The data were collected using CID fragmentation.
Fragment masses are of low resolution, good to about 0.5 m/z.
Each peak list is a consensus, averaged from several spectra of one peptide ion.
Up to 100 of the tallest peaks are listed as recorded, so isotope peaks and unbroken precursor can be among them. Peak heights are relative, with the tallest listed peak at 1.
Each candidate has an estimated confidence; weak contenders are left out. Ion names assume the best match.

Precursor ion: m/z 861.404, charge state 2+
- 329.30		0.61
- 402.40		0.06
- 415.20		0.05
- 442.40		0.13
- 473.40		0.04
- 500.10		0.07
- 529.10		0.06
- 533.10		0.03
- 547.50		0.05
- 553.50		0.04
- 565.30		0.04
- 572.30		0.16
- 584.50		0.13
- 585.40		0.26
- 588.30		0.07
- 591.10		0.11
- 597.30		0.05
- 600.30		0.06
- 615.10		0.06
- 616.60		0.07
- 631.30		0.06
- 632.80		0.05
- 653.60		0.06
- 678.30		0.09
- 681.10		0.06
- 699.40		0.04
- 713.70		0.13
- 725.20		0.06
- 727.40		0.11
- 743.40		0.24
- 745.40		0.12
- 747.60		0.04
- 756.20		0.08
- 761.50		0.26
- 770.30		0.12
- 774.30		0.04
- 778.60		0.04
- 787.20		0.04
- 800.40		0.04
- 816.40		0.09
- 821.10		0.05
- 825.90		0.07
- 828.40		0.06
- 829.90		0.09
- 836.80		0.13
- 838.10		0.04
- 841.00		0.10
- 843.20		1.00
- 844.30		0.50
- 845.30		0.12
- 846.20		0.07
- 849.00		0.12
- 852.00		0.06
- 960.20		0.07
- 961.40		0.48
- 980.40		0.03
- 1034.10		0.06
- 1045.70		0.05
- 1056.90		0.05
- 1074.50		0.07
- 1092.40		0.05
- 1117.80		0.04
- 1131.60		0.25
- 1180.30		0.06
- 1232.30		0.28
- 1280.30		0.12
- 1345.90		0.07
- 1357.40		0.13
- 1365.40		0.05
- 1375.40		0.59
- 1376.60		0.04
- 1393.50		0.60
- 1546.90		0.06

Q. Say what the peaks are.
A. 329.30 y_3; 442.40 y_4; 745.40 y_7; 961.40 y_9; 1131.60 y_11; 1232.30 y_12; 591.10 b_5; 761.50 b_7; 1092.40 b_10; 1280.30 b_12; 1393.50 b_13; 727.40 y_7-H2O; 743.40 b_7-H2O; 1375.40 b_13-H2O; 1376.60 b_13-H2O isotope

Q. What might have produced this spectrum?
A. C[Carbamidomethyl]DTLTGISEDTSLPGR
Reliability: 99%
Runners-up: n/a

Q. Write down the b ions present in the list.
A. b5, b7, b10, b12 and b13.

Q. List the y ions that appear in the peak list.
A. y3, y4, y7, y9, y11 and y12.

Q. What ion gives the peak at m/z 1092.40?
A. You are looking at b_10 at m/z 1092.40, which corresponds to the first 10 residues (CDTLTGISED), charge 1+.

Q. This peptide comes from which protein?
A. Meiotically up-regulated gene 190 protein (mug190, Q9USG8), residues 575 to 590.